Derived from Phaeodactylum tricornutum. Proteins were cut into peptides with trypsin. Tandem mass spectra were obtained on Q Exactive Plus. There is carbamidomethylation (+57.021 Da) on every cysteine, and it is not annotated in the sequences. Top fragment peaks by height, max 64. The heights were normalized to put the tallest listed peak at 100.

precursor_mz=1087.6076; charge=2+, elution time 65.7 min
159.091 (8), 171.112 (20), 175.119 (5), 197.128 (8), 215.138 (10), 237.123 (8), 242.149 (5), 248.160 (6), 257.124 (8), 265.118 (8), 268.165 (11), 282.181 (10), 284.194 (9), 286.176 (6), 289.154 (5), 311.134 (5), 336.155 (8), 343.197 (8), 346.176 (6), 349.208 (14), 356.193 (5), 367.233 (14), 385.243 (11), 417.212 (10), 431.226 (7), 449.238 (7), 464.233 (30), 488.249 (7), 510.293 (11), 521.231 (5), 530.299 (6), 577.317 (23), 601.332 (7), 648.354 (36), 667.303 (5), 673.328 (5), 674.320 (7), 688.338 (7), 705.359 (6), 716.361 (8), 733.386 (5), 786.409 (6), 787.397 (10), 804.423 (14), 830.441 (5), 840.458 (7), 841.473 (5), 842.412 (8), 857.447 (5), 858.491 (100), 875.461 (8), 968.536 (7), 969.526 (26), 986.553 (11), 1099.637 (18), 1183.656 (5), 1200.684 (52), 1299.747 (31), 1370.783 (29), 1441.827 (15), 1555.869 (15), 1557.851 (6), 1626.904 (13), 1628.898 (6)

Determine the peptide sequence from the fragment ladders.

Charge 2+ and m/z 1087.6076 put the neutral mass of the precursor at 2173.201 Da.

We read the y series from the C-terminus, starting from water plus a proton (19.018):
y2 248.160: +229.142 = a gap that could be K + T
y3 349.208: +101.048 = T
y4 464.233: +115.025 = D
y5 577.317: +113.084 = L/I
y6 648.354: +71.037 = A
y8 858.491: +210.137 = a gap that could be L/I + P
y9 986.553: +128.062 = Q
y10 1099.637: +113.084 = L/I
y11 1200.684: +101.047 = T
y12 1299.747: +99.063 = V
y13 1370.783: +71.036 = A
y14 1441.827: +71.044 = A
y15 1555.869: +114.042 = N
y16 1626.904: +71.035 = A
Gap from the last y ion to MH+: 547.30 = a gap that this step does not resolve

The b ladder begins at 1.007 (a proton) and is read from the N-terminus:
b2 171.112: +170.105 = a gap that could be A + V, or G + L/I
b3 284.194: +113.082 = L/I
b4 385.243: +101.049 = T
b 733.386: +348.143 = a gap that this step does not resolve
b 804.423: +71.037 = A
b 875.461: +71.038 = A

b 385.243 plus y 1626.904 differs from the neutral mass plus two protons by 163.07 = Y

What the steps support is [gap 170.105]LTYANAAVTLQ[gap 210.137]ALDT[gap 229.142]; they leave the rest open. I and L are not distinguished.

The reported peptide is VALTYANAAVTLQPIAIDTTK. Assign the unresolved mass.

VA weighs 170.106, for the gap of 170.105.
PI weighs 210.137, for the gap of 210.137.
TK weighs 229.143, for the gap of 229.142.
The peptide's calculated mass is 2173.199 Da.

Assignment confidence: confident, 99%
Peak annotations: 171.112 (b2); 197.128 (int. LT-H2O); 215.138 (int. LT); 237.123 (int. TY-CO); 242.149 (int. LQ); 248.160 (y2); 257.124 (int. ANA); 265.118 (int. TY); 268.165 (int. ALT-H2O); 282.181 (int. PIA); 284.194 (b3); 286.176 (int. ALT); 336.155 (int. TYA); 343.197 (int. TLQ); 349.208 (y3); 356.193 (int. NAAV); 367.233 (b4-H2O); 385.243 (b4); 449.238 (int. ALTY); 464.233 (y4); 510.293 (int. PIAID); 530.299 (b5-H2O); 577.317 (y5); 601.332 (b6-H2O); 648.354 (y6); 716.361 (b7-NH3); 733.386 (b7); 786.409 (b8-H2O); 787.397 (b8-NH3); 804.423 (b8); 857.447 (b9-H2O); 858.491 (y8); 875.461 (b9); 968.536 (y9-H2O); 969.526 (y9-NH3); 986.553 (y9); 1099.637 (y10); 1183.656 (y11-NH3); 1200.684 (y11); 1299.747 (y12); 1370.783 (y13); 1441.827 (y14); 1555.869 (y15); 1626.904 (y16)